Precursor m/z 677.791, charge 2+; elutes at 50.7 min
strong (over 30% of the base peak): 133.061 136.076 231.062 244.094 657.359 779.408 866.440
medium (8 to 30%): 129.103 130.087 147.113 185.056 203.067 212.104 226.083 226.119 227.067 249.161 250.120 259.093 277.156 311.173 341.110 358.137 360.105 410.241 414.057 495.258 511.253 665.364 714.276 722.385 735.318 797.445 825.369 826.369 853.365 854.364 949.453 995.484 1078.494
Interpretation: DDEESGGGLGGYAK, confident
PTMs: none
Formula: C55H83N15O25
Theoretical neutral mass: 1353.5685 Da
Intensity explained: 38%
Backbone bonds with an ion: 8 of 13
Measured neutral mass: 1353.567 Da
Order not shown by the fragments: G8-L9, G10-A13
Identified fragments:
129.103  y1-H2O
130.087  y1-NH3
136.076  imm. Y
147.113  y1
203.067  a2
231.062  b2
360.105  b3
495.258  y5
665.364  y7
722.385  y8
779.408  y9
866.440  y10
995.484  y11

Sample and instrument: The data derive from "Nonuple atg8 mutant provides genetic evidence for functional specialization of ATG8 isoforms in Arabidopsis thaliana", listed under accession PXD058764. Source organism: Arabidopsis thaliana. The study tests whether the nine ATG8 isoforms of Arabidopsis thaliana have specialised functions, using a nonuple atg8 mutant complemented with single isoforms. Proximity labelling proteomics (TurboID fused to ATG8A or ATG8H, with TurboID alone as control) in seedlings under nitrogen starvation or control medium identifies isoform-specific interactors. The sample: strain: Col-0; material: seedlings, 7-day-old; extract: streptavidin pull-down of biotinylated proteins, on-bead trypsin digest. Cleavage enzyme: trypsin. Instrument = Orbitrap Exploris 480; fragmentation = HCD.